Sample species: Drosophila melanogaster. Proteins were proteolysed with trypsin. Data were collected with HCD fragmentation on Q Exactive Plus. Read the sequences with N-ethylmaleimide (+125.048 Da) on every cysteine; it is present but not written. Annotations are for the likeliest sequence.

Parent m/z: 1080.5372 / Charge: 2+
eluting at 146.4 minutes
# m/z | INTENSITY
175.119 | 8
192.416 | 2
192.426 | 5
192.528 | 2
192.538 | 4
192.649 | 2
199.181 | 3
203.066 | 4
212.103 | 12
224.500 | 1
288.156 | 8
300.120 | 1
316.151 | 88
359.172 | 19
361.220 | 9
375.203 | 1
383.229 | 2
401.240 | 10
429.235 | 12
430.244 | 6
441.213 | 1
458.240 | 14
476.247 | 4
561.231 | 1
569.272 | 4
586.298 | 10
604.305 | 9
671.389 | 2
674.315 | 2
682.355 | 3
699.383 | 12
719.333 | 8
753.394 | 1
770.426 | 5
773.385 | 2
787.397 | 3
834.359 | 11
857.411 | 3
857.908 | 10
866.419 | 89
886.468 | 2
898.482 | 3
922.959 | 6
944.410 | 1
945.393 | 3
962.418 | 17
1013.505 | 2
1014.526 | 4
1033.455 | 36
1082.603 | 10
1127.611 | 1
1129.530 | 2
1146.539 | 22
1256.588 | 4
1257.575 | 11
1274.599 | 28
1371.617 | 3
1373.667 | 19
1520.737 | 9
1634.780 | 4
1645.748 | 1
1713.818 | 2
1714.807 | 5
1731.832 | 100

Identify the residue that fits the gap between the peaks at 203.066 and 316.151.
Observed difference: 113.085. Matching residue: leucine or isoleucine (L/I). Residue mass: 113.084.

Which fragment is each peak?
175.119,y1 +R
361.220,y3 +SV
476.247,y4 +D
604.305,y5 +Q
719.333,y6 +D
834.359,y7 +D
962.418,y8 +Q
1033.455,y9 +A
1146.539,y10 +L
1274.599,y11 +Q
1373.667,y12 +V
1520.737,y13 +F
1634.780,y14 +N
1731.832,y15 +P
866.419,y15^2+
922.959,y16^2+ +I
203.066,b2 +SD
316.151,b3 +L
429.235,b4 +I
787.397,b7 +PNF
886.468,b8 +V
1014.526,b9 +Q
1127.611,b10 +L
458.240,y4-H2O
586.298,y5-H2O
944.410,y8-H2O
945.393,y8-NH3
1256.588,y11-H2O
1257.575,y11-NH3
1713.818,y15-H2O
1714.807,y15-NH3
857.411,y15-H2O^2+
857.908,y15-NH3^2+
288.156,a3
401.240,a4
212.103,internal-PN
359.172,internal-PNF
375.203,internal-FVQ
699.383,internal-PNFVQL

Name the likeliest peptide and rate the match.
SDLIPNFVQLAQDDQDSVR
Est. probability: 99%